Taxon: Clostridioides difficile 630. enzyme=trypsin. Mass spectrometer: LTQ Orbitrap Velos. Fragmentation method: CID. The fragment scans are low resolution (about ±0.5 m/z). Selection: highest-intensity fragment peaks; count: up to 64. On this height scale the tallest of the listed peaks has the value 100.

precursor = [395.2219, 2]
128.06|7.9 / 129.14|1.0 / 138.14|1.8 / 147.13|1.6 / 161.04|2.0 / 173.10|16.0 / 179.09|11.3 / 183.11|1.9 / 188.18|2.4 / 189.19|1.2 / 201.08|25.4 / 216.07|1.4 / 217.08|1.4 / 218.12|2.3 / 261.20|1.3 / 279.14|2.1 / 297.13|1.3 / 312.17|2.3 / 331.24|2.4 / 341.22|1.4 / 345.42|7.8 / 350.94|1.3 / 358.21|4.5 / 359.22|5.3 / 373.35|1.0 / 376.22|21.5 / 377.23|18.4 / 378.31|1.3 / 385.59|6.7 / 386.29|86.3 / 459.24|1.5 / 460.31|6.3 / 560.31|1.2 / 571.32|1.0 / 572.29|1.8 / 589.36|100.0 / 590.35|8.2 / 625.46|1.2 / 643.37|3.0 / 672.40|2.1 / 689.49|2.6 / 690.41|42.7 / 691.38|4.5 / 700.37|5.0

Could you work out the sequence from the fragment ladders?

The precursor is at m/z 395.2219, its charge is 2+, and its neutral mass is 788.429 Da.

y ladder, starting at 19.018 for water plus a proton, read from the C-terminus:
y2 218.12: +199.10 = tentatively A + K/Q, order unknown
y3 331.24: +113.12 = L/I
y4 460.31: +129.07 = E
y5 589.36: +129.05 = E
y6 690.41: +101.05 = T
From the last y ion to the intact peptide (MH+): 99.03 = V

In the b series, reading runs from the N-terminus and begins at a proton (1.007):
b2 201.08: +200.07 = tentatively A + E, or C + P, or L/I + S, or T + V, order unknown
b4 459.24: +258.16 = possibly E + E
b6 643.37: +184.13 = tentatively A + L/I, or P + S, order unknown
Beyond the last b ion, up to the whole peptide (MH+, less water): 128.06 = K/Q

b 643.37 plus y 218.12 differs from the neutral mass plus two protons by 71.05 = A

Result: VTEEIAK, 788.428 Da (calculated). These steps cannot tell L from I or K from Q.

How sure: 0.99
Peak annotations: 218.12 y2; 331.24 y3; 460.31 y4; 589.36 y5; 690.41 y6; 201.08 b2; 459.24 b4; 643.37 b6; 672.40 y6-H2O; 312.17 b3-H2O; 173.10 a2; 386.29 precursor-H2O++; 590.35 y5 iso1; 691.38 y6 iso1